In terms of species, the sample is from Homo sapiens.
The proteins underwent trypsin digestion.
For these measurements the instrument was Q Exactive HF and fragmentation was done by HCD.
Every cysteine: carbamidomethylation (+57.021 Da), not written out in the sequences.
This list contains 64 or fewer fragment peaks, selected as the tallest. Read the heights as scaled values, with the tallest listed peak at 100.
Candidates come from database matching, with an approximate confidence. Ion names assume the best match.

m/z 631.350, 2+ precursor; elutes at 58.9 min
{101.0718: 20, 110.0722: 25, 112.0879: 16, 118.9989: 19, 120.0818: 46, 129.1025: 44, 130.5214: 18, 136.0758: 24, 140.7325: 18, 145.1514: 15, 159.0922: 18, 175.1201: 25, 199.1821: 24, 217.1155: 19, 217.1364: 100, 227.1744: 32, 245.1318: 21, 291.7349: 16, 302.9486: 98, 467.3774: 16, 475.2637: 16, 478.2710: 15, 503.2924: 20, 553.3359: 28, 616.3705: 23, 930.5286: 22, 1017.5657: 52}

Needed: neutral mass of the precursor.
Applying (m/z − 1.00728) × 2 yields 1260.685 Da.

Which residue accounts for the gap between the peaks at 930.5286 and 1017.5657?
The match is serine (S): gap 87.0371, residue mass 87.0320.

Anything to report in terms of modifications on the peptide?
No modification to report.

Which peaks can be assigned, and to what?
y1 +R 175.1201, y4 +SQL 503.2924, y5 +I 616.3705, y8 +SQV 930.5286, y9 +S 1017.5657, b2 +MI 245.1318, a2 217.1364, Imm-Q 101.0718, Imm-R-NH3 112.0879

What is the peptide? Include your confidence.
MISSQVISQLR
ID confidence: probable

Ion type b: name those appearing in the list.
b2.

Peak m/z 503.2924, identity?
m/z 503.2924 = y4; the last 4 residues (SQLR), charge 1+.